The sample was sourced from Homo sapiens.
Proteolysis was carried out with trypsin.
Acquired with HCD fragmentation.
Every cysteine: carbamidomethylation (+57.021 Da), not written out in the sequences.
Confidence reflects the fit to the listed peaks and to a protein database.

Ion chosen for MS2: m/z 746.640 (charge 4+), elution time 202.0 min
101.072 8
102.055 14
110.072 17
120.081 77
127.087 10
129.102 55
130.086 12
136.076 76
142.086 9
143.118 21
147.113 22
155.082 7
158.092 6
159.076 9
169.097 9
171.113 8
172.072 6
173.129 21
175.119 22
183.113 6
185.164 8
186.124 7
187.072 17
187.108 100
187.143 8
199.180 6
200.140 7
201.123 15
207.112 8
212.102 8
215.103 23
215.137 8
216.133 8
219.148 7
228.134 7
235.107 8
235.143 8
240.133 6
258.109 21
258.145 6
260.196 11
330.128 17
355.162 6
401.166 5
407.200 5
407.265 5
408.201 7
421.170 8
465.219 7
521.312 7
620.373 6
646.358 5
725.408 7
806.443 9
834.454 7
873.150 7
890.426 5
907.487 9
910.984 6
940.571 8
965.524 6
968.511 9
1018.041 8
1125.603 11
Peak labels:
y1+	147.113
y2+	260.196
y3+	407.265
y4+	521.312
y5+	620.373
y7+	806.443
y8+	907.487
y16++	910.984
y17++	968.511
y18++	1018.041
y20++	1125.603
b2+	215.103
b3+	330.128
b4+	401.166
y1-H2O+	129.102
y1-NH3+	130.086
a2+	187.108
internal TG	159.076
internal DA	187.072
internal TL-CO	187.143
internal AY-CO	207.112
internal TL	215.137
internal SK	216.133
internal AY	235.107
internal DAA	258.109
internal DAAY	421.170
Imm-E	102.055
Imm-F	120.081
Imm-Y	136.076
Suggested sequence: DVDAAYVSKVDLESRVDTLTGEVNFLK
Assignment confidence: 99%
Molecular formula: C131H211N33O46 | Theoretical neutral mass: 2982.5186 Da | Share of listed intensity explained: 66% | Cleavages seen: 14 of 26 | Species: Homo sapiens | Neutral mass: 2982.531 Da